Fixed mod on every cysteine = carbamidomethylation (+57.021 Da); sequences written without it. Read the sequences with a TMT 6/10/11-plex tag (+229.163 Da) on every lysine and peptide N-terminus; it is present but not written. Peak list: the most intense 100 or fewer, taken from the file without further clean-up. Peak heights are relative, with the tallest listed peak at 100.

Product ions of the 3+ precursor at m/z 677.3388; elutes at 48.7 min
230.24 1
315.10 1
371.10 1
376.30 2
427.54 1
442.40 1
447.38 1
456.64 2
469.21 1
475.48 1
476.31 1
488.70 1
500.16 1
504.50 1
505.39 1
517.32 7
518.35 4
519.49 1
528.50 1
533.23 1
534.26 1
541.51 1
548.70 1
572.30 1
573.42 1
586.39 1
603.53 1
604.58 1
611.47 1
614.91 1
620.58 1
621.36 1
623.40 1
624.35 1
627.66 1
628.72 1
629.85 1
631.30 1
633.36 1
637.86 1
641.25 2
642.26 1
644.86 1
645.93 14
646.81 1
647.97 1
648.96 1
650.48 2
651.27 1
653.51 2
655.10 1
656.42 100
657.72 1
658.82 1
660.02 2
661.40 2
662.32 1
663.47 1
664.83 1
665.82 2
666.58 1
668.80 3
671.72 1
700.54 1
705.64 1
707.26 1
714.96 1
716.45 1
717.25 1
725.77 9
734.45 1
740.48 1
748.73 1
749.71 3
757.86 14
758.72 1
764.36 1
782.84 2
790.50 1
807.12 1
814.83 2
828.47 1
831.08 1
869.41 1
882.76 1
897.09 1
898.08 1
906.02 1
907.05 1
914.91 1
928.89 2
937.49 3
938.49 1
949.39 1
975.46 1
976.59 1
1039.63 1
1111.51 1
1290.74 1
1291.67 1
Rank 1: IERPGEGSPM[Oxidation]VDNPMR
Certainty: very strong, 98%
PTMs: oxidation on M10 | Calculated monoisotopic mass: 2028.9924 Da | Precursor mass error: +1.1 ppm | Share of listed intensity explained: 15% | Backbone bonds with an ion: 4 of 15 | Protein's organism: Homo sapiens
Ion assignments: y4 = 517.32; b4 = 725.77; b5 +G = 782.84; b12++ = 757.86; b13++ +N = 814.83

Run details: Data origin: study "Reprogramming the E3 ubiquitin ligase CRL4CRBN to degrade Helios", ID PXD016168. Origin (species): Homo sapiens. Proteolytic enzyme: trypsin. Run on Orbitrap Fusion Lumos, fragmented with CID. The fragment scans are low resolution (about ±0.5 m/z).